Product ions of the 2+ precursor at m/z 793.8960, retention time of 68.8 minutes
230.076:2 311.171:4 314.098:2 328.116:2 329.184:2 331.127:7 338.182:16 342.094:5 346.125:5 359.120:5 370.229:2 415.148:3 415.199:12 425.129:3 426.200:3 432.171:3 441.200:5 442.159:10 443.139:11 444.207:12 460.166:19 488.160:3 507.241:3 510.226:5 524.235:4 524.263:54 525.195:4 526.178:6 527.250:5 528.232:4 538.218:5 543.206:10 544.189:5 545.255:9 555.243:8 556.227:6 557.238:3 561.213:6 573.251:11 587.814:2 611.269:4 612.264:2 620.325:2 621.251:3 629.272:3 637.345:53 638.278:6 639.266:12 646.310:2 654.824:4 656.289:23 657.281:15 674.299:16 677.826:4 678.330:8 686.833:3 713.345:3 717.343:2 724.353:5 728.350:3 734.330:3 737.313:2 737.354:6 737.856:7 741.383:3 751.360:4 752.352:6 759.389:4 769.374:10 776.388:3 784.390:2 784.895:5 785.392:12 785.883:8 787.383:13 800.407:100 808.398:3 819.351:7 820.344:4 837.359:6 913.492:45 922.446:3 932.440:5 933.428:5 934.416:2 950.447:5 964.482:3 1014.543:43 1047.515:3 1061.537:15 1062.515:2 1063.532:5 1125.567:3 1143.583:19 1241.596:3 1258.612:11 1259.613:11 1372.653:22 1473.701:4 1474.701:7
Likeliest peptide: ITNDETIYLWYR
Estimated confidence: leaning, 65%
Also possible: LTNDETIYLWYR (doubtful, 35%)
I/L variants: identical fragment masses.
Measured neutral mass: 1585.777 Da
Fragment assignments, assuming the first: 800.407 [y5]; 524.263 [y3]; 637.345 [y4]; 913.492 [y6]; 1014.543 [y7]; 656.289 [b6-H2O]; 1372.653 [y10]; 460.166 [int(TNDE)]; 1143.583 [y8]; 674.299 [b6]; 338.182 [y2]; 787.383 [b7]; 444.207 [b4]; 1259.613 [y9 M+1]; 1258.612 [y9]; 573.251 [b5]; 769.374 [b7-H2O]; 545.255 [a5]; 555.243 [b5-H2O]; 737.856 [y11^2 M+1]; 331.127 [int(TND)]; 556.227 [b5-NH3]; 737.354 [y11^2]; 933.428 [b8-NH3]; 359.120 [int(NDE)]; 784.895 [precursor-H2O^2]; 932.440 [b8-H2O]; 346.125 [int(DET)]; 950.447 [b8]; 1063.532 [b9]; 677.826 [y10-H2O^2]; 759.389 [a7]; 311.171 [b3-H2O]; 1473.701 [y11]; 426.200 [b4-H2O]; 686.833 [y10^2]; 728.350 [y11-H2O^2]; 1125.567 [y8-H2O]; 922.446 [a8]; 328.116 [int(DET-H2O)]; 620.325 [y4-NH3]; 230.076 [int(ND)]; 329.184 [b3]

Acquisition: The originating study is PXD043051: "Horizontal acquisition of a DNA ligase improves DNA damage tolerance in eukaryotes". The sample originates from Adineta vaga. Experimental condition: material: whole animal soluble protein extract. Proteolysis: trypsin. MS instrument: timsTOF Pro.